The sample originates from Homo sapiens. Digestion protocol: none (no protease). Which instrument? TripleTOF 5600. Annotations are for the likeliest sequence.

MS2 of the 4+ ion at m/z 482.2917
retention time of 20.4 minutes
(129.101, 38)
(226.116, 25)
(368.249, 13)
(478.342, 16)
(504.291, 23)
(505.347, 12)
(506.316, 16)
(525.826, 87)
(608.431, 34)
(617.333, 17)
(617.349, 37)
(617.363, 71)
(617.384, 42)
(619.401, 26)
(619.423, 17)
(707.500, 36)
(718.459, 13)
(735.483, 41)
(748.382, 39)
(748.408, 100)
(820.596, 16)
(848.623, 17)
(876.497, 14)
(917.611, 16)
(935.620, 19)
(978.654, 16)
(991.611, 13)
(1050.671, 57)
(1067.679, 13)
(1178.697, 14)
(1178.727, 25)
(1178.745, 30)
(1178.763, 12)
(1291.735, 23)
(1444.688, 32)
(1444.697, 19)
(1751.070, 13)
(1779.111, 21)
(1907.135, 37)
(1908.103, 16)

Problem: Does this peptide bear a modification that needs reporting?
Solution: No modification to report.

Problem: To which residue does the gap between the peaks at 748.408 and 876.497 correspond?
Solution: Observed difference: 128.089. Matching residue: lysine (K). Residue mass: 128.095.

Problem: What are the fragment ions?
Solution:
y4	504.291
y5 +L	617.363
y6 +M	748.408
y7 +K	876.497
y13+++	506.316
b6	735.483
b6++	368.249
b8 +IS	935.620
b9 +D	1050.671
b9++	525.826
b10 +K	1178.745
b15	1779.111
b4-H2O	505.347
b5-NH3	619.401
b6-NH3	718.459
b8-H2O	917.611
b11-H2O	1291.735
a6	707.500

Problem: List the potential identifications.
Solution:
- RRPIIVISDKMLRSLE, 99%

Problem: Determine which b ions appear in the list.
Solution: b6, b8, b9, b10 and b15.

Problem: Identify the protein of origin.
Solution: Tumor necrosis factor alpha-induced protein 3 (TNFAIP3, P21580), residues 204 to 219.